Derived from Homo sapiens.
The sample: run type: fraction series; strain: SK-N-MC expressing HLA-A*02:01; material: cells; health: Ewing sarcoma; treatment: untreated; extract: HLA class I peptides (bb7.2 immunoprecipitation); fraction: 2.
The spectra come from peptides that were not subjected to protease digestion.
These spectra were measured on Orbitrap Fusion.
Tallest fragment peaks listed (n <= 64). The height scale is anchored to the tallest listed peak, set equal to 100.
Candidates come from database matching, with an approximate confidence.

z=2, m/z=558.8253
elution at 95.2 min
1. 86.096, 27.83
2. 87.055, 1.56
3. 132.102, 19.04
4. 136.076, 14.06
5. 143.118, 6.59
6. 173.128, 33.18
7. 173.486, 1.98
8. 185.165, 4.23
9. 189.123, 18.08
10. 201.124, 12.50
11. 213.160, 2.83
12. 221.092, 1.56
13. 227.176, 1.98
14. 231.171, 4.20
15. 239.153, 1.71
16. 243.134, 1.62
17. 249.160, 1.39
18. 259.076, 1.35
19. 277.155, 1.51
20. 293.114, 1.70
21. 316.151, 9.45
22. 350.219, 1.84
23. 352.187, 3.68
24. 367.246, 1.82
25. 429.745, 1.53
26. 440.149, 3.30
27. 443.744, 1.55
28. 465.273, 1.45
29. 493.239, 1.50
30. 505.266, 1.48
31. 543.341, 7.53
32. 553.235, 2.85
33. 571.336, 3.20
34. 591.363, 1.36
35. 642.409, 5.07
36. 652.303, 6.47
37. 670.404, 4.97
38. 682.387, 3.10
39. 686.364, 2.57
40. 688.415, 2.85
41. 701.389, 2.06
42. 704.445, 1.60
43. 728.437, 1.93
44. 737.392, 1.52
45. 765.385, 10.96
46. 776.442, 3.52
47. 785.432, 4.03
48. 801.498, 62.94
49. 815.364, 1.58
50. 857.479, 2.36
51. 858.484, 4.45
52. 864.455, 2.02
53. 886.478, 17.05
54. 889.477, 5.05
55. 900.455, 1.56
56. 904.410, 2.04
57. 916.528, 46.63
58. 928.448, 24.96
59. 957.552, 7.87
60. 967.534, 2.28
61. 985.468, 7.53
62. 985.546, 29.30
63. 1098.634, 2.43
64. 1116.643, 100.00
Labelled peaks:
132.10  y1 +L
231.17  y2 +V
591.36  y5 +RGF
704.45  y6 +L
801.50  y7 +P
916.53  y8 +D
201.12  b2 +SL
316.15  b3 +D
682.39  b6 +PLR
886.48  b8 +GF
443.74  b8^2+
985.55  b9 +V
967.53  b9-18
173.13  a2
858.48  a8
957.55  a9
1116.64  precursor
367.25  PLR internal
571.34  PLRGF internal
670.40  PLRGFV internal
86.10  imm. L/I
Peptide: SLDPLRGFVL
ID confidence: 0.99
PTMs: none; Formula: C52H85N13O14; Intensity explained: 69%; Bond coverage: 7 of 9; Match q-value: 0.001; Taxon: Homo sapiens; Residues whose order the peaks leave open: S1-L2, G7-F8
Looks chimeric with: VLYEM[Oxidation]LYGL/2 at m/z 558.79, with y2 189.12, b2 213.16, y3 352.19, y4 465.27, b4 505.27, b5 652.30, b6 765.39, y7 904.41, b7 928.45, b8 985.47